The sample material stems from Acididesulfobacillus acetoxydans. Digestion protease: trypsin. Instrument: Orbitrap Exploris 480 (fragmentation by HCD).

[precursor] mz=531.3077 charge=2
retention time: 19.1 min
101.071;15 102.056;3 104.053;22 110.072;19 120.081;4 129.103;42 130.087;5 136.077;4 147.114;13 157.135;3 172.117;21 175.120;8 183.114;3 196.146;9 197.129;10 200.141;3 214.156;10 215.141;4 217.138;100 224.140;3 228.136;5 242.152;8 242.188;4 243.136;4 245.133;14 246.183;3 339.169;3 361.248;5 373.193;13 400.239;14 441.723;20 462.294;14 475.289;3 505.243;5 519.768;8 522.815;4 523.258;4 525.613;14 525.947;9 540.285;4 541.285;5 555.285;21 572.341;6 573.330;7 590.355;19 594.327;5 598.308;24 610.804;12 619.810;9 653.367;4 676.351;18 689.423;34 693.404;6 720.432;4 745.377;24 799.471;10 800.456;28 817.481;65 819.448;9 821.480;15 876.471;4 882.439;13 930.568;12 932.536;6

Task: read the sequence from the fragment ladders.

The neutral mass is 1060.601 Da for the 2+ precursor at m/z 531.3077.

From the C-terminus, the y series, with water plus one proton (19.018) as its origin:
y1 147.114: +128.096 = K
y3 361.248: +214.134 = a gap that fits L/I + T (order open)
y4 462.294: +101.046 = T
y5 590.355: +128.061 = Q
y6 689.423: +99.068 = V
y7 817.481: +128.058 = Q
y8 930.568: +113.087 = L/I
From the last y ion up to MH+: 131.04 = M

Start at 1.007 (a proton) and follow the b series from the N-terminus:
b2 245.133: +244.126 = a gap that fits F + P, or L/I + M (order open)
b3 373.193: +128.060 = Q

Result: MLQVQT[214.134 Da]K, incomplete where a mass is shown. Leu and Ile weigh the same, so both are written L.

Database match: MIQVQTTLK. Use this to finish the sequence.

The gap of 214.134 is TL, calculated 214.132.
Its calculated mass is 1060.595 Da, and the precursor gives 1060.601.

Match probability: 0.99
Fragment matches: 147.114 y1, 361.248 y3, 462.294 y4, 590.355 y5, 689.423 y6, 817.481 y7, 930.568 y8, 245.133 b2, 373.193 b3, 129.103 y1-H2O, 130.087 y1-NH3, 242.188 y2-H2O, 572.341 y5-H2O, 573.330 y5-NH3, 799.471 y7-H2O, 800.456 y7-NH3, 400.239 y7-H2O++, 217.138 a2, 197.129 internal TL-H2O, 200.141 internal QV-CO, 214.156 internal IQ-CO, 215.141 internal TL, 228.136 internal QV, 242.152 internal IQ, 101.071 Imm-Q, 104.053 Imm-M